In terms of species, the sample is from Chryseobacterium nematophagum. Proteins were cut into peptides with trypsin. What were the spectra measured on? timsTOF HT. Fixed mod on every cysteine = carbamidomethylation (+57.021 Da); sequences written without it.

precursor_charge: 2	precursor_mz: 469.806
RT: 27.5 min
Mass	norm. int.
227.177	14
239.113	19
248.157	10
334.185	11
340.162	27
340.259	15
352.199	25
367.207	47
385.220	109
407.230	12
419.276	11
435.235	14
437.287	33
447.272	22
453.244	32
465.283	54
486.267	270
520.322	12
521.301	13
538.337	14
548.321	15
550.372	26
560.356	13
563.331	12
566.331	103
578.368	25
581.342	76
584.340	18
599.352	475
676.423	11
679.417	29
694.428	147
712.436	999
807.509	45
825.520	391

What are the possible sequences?
ILIITHTK (near certain)

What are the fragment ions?
b2 (227.18), internal TH (239.11), y2 (248.16), internal ITH-H2O (334.19), internal THT (340.16), b3 (340.26), internal ITH (352.20), y3-H2O (367.21), y3 (385.22), internal ITHT (453.24), internal IITH (465.28), y4 (486.27), y5-H2O (581.34), y5 (599.35), y6-H2O (694.43), y6 (712.44), y7-H2O (807.51), y7 (825.52)

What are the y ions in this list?
y2, y3, y4, y5, y6 and y7.

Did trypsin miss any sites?
No, none.

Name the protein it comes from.
MvdD family ATP-grasp ribosomal peptide maturase (D1631_08100, A0A3M7TF20), residues 4 to 11 (shared; other genes: 1).

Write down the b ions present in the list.
b2 and b3.